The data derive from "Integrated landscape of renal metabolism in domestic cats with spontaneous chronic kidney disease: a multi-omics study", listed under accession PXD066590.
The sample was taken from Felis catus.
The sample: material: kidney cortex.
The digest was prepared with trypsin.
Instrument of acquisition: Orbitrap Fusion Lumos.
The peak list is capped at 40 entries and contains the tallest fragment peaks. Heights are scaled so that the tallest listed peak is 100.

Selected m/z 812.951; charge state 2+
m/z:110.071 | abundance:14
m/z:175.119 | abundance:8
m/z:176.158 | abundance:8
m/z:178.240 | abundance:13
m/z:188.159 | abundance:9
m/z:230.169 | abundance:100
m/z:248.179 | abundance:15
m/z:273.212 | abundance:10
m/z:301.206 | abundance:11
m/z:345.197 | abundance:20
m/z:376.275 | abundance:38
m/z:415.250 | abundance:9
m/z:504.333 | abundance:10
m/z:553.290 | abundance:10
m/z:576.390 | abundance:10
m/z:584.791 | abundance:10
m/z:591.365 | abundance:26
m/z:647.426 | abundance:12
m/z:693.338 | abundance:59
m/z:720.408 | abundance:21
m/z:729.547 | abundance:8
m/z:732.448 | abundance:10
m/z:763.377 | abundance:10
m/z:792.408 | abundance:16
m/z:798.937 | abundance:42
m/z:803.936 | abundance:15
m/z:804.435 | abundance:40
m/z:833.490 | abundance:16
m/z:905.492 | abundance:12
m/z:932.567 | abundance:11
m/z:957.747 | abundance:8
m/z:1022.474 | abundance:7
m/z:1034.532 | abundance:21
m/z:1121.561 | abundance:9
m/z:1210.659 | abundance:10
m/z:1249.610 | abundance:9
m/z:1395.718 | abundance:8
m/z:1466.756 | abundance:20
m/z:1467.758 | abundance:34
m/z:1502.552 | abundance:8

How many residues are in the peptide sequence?
10 residues in total.

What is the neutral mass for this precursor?
Mass (neutral) 1623.887 Da, computed as (m/z − 1.00728) × 2.

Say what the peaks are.
376.275 is y1 +K(+229.16), 504.333 is y2 +Q, 591.365 is y3 +S, 720.408 is y4 +E, 833.490 is y5 +L, 932.567 is y6 +V, 1210.659 is y8 +YD, 301.206 is b1 +(+229.16)-A, 415.250 is b2 +N, 693.338 is b4 +YD, 792.408 is b5 +V, 905.492 is b6 +L, 1034.532 is b7 +E, 1121.561 is b8 +S, 273.212 is a1, 803.936 is precursor-H2O 2+, 804.435 is precursor-NH3 2+, 230.169 is intact tag

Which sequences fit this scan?
(+229.16)-ANYDVLESQK(+229.16) (secure)

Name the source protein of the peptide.
26S proteasome non-ATPase regulatory subunit 9 (A0ABI7Z3T4), residues 100 to 109 (other genes whose proteins hold it: 1).